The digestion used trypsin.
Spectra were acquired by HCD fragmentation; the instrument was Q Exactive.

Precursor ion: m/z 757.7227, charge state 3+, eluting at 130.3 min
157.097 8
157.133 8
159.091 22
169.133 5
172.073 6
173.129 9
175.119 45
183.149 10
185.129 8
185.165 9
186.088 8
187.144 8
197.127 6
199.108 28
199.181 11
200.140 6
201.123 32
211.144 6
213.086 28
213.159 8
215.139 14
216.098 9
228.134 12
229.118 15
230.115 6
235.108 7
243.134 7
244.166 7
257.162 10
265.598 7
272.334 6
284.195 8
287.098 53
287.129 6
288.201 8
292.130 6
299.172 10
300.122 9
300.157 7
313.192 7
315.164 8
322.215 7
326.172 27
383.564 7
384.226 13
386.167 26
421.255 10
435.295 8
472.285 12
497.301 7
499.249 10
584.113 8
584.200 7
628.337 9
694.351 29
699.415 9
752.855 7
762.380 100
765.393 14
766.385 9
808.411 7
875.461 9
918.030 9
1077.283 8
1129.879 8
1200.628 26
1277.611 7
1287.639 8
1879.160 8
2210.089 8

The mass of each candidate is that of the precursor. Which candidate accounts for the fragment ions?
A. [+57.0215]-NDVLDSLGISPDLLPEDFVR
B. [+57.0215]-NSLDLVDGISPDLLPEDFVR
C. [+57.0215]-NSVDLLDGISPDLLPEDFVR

A, [+57.0215]-NDVLDSLGISPDLLPEDFVR.

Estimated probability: 0.90
Matched peaks: {"y6": 762.380, "b2": 287.098, "y1": 175.119, "int. PDL": 326.172, "b3": 386.167, "y10": 1200.628, "b4": 499.249, "y3": 421.255, "y2-NH3": 257.162, "y7": 875.461, "int. LGI": 284.195, "b1": 172.073}